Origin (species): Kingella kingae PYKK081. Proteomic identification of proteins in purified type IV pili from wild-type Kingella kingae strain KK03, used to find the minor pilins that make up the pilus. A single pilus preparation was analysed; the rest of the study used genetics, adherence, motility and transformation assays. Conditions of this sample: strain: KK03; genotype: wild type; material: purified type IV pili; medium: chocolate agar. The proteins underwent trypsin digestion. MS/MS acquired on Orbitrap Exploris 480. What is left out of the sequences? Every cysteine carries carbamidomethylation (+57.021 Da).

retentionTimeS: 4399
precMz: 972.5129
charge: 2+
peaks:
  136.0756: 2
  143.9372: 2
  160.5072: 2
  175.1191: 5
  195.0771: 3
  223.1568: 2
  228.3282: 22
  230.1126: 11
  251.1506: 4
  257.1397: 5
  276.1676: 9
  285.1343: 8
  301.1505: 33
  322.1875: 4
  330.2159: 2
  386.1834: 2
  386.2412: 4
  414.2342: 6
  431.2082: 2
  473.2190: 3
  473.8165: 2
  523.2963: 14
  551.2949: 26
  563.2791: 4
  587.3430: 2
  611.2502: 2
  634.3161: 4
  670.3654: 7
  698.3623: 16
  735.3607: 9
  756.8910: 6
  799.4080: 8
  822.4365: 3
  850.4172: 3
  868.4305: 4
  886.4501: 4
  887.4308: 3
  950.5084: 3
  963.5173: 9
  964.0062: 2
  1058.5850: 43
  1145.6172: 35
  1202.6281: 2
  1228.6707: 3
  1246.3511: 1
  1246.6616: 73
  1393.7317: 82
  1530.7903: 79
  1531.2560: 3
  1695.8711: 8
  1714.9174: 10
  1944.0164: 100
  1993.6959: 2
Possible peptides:
1. TQALHFTSPLLTAGTETR | very high
Error: +0.0 ppm; Cleavages seen: 12 of 17; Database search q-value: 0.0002; Measured neutral mass: 1943.011 Da; Residues whose order the peaks leave open: T1-Q2, P9-L11, G14-E16
Assigned peaks:
175.1191: y1
223.1568: internal-LH-CO
230.1126: b2
251.1506: internal-LH
257.1397: internal-HF-CO
276.1676: y2
285.1343: internal-HF
301.1505: b3
322.1875: internal-ALH
386.1834: internal-HFT
386.2412: a4
414.2342: b4
523.2963: a5
551.2949: b5
563.2791: y5
634.3161: y6
670.3654: a6
698.3623: b6
735.3607: y7
756.8910: y14-H2O^2
799.4080: b7
822.4365: y15^2
868.4305: b8-H2O
886.4501: b8
963.5173: p-H2O^2
964.0062: p-NH3^2
1058.5850: y10
1145.6172: y11
1246.6616: y12
1393.7317: y13
1530.7903: y14
1714.9174: y16
1944.0164: p